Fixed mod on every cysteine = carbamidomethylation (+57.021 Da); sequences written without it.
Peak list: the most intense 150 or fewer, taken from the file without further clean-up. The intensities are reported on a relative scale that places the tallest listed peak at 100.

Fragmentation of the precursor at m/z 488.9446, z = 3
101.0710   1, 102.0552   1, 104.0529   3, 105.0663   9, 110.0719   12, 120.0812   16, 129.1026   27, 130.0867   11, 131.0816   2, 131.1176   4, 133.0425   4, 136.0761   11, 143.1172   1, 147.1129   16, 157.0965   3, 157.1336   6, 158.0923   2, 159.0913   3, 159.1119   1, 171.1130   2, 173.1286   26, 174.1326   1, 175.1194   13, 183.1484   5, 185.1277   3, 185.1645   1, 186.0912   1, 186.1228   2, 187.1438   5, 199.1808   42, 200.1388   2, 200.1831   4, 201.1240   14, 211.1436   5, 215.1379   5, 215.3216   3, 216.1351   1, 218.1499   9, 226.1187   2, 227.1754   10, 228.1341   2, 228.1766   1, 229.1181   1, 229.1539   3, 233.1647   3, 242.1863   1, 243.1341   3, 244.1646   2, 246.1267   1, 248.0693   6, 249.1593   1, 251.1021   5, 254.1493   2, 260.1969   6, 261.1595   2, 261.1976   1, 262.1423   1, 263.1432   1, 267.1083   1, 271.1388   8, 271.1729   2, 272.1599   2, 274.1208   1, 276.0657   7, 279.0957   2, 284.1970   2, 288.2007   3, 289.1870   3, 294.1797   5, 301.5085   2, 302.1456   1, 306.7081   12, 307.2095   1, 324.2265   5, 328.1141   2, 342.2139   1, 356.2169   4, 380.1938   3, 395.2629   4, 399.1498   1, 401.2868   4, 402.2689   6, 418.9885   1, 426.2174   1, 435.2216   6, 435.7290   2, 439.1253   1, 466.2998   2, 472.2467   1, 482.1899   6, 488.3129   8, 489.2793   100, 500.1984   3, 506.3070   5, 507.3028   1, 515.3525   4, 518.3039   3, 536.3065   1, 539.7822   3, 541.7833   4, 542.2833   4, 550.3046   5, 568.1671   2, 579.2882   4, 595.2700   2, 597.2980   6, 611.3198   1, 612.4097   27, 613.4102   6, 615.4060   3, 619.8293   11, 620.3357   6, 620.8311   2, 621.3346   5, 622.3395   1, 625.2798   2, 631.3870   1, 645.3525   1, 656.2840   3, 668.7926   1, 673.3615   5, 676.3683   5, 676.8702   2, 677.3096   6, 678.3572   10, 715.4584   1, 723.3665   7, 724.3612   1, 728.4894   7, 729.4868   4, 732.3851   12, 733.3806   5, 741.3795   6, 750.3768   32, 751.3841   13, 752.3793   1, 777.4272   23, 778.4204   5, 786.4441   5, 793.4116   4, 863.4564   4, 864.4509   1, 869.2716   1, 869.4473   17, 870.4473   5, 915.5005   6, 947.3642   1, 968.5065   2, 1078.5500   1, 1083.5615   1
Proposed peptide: LLGVNVHSEDLLR
Confidence: very high
Alternative assignments: nothing close
Modified residues: none; Chemical formula: C64H109N19O20; Mass error: +1.6 ppm; Share of listed intensity explained: 21%; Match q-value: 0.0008; Measured neutral mass: 1463.812 Da; Peptide ends: one end was not made by the enzyme; Order taken from the database: E9-D10
Fragment ions: E immonium = 102.0552 | H immonium = 110.0719 | y(1)-NH3 = 158.0923 | y(1) = 175.1194 | a(2) = 199.1808 | a(2) M+1 = 200.1831 | b(2) = 227.1754 | b(2) M+1 = 228.1766 | internal GVN = 271.1388 | y(2)-NH3 = 271.1729 | b(3) = 284.1970 | y(2) = 288.2007 | y(3) = 401.2868 | y(7)-H2O++ = 426.2174 | y(7)++ = 435.2216 | y(9)++ = 541.7833 | y(9)++ M+1 = 542.2833 | y(11)-NH3++ = 611.3198 | y(11)++ = 619.8293 | y(11)++ M+1 = 620.3357 | y(5) = 645.3525 | y(12)++ = 676.3683 | y(12)++ M+1 = 676.8702 | y(6) = 732.3851 | y(7) = 869.4473 | y(7) M+1 = 870.4473 | y(8) = 968.5065

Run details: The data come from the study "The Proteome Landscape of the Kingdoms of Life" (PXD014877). Sample details: organism: Gallus gallus; fraction: high-pH fraction 7. The digestion used trypsin. These are HCD spectra acquired on Q Exactive.